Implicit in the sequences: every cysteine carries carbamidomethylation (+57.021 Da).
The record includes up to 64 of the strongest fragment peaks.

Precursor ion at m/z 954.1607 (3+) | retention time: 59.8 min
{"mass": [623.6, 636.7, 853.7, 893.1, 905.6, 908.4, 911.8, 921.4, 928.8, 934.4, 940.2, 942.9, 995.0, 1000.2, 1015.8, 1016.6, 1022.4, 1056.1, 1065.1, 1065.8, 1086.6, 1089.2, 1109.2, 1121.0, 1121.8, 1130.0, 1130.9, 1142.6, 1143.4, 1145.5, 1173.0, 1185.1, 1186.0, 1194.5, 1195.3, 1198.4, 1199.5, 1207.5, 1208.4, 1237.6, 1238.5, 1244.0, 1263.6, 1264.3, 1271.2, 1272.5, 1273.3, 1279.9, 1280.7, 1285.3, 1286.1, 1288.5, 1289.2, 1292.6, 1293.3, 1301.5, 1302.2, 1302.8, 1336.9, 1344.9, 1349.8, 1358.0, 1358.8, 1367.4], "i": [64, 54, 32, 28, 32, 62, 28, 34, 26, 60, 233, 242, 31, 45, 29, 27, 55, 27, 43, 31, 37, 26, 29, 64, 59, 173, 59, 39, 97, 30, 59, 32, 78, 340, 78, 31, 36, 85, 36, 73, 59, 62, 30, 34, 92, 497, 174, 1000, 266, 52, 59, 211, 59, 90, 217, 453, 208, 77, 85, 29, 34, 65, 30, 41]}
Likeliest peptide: (+26.02)-QYGVESQEVLNQVDRLNRMISDLK
Confidence: 0.70
Precursor neutral mass: 2859.460 Da
Assigned peaks: b16++ at 942.9, y19++ at 1130.0, b19++ at 1143.4, y20++ at 1194.5, y22++ at 1272.5, b22-H2O++ or b22-NH3++ at 1292.6, b22++ at 1301.5

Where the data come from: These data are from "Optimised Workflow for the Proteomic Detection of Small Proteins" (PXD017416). The sample analysed here came from Bacillus subtilis subsp. subtilis str. 168. Cells sonicated; optional small-protein enrichment on 8.5 nm pore styrene-divinylbenzene resin; TCEP/iodoacetamide; digestion with trypsin, Lys-C or Arg-C (RapiGest in main experiment); C18 tips; nanoLC C18 20 cm; top20 CID on Orbitrap Elite or top10 HCD on Q Exactive. Sample conditions: strain: 168 trp+; material: cells (intracellular proteins); extract: Lys-C digest; method: LTQ Orbitrap Elite, CID. Digestion enzyme: trypsin. Fragment ions were generated by CID. Fragment m/z values are accurate only to about 0.5.